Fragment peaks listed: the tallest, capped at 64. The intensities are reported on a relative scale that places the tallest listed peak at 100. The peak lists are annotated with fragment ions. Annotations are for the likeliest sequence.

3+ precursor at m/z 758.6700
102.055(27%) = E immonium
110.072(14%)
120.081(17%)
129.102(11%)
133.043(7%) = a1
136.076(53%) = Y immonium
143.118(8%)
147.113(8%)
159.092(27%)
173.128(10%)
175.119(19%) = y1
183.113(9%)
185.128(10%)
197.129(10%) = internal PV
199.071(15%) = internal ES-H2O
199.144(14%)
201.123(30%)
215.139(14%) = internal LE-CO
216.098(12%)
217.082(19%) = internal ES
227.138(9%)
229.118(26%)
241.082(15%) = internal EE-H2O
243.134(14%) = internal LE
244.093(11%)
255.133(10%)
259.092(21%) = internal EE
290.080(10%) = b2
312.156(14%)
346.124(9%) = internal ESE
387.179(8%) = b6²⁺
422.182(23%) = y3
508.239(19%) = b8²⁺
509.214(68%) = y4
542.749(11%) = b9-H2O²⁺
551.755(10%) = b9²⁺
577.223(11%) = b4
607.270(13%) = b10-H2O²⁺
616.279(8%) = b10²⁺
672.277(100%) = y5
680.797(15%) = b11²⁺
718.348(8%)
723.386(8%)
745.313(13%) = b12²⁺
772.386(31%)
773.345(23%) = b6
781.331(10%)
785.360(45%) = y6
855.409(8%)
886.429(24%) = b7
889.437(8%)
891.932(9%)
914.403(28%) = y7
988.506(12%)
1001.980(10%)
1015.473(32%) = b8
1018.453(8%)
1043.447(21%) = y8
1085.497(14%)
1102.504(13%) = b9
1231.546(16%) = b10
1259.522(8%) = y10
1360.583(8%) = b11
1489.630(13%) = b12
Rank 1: C(+57.02)EMRPVLESEEELYSSC(+57.02)R, probability 0.99
Theoretical neutral mass: 2272.9763 Da | Share of listed intensity explained: 67% | Bonds covered: 13 of 17 | Species: Homo sapiens | Measured neutral mass: 2272.988 Da | Stretches of unproven order: C1-E2, M3-R4, P5-V6, S16-C17

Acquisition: The sample derives from Homo sapiens. The sample: material: formalin-fixed paraffin-embedded tumor tissue; clinical group: diffuse large B-cell lymphoma; mixed: patient tumor and super-SILAC cell line standard; extract: tryptic peptides, strong anion exchange fractionation. These are HCD spectra.